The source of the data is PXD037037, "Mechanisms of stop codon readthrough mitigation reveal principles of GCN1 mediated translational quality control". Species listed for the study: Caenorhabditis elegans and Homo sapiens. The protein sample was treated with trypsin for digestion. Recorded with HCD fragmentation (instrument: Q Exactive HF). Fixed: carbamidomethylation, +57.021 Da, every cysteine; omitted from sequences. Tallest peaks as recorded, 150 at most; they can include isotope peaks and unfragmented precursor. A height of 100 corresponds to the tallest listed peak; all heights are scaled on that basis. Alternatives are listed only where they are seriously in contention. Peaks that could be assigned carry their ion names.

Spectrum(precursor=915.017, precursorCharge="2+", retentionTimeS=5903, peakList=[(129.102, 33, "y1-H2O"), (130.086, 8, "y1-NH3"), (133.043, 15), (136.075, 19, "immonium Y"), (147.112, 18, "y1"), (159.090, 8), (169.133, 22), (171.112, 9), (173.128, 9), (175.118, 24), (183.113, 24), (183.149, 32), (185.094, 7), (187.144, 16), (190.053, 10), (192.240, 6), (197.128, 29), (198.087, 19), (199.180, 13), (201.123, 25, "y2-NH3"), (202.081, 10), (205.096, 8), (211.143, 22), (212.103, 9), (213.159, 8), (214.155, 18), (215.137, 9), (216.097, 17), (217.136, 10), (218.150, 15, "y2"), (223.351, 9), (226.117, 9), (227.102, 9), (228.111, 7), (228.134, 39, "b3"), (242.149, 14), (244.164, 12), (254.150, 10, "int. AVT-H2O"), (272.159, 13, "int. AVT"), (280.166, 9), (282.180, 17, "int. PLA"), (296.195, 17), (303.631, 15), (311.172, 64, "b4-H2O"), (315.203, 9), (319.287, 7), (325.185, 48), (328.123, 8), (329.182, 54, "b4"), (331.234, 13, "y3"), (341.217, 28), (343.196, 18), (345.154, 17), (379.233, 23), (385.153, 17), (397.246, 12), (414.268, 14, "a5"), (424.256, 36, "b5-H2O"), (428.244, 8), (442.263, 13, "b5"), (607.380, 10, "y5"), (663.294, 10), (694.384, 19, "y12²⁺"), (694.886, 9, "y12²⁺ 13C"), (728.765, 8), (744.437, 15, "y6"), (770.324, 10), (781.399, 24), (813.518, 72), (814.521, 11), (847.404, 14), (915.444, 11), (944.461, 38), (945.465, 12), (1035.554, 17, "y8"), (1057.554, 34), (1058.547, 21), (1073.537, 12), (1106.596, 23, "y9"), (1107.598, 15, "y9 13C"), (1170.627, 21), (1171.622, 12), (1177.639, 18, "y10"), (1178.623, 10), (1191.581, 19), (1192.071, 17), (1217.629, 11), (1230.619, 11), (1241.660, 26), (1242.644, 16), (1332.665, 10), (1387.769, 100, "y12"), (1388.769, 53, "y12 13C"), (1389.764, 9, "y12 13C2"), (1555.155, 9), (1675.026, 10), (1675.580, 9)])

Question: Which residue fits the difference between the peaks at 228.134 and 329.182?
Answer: It works out to 101.048, which fits threonine (T) (residue mass 101.048).

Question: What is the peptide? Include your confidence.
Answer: GAVTLPLAAYQHYILAK (prob. 99%)

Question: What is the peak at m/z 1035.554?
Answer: mz=1035.554; ion=y8; description=the last 8 residues (YQHYILAK), charge 1+

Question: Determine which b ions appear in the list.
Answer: b3, b4 and b5.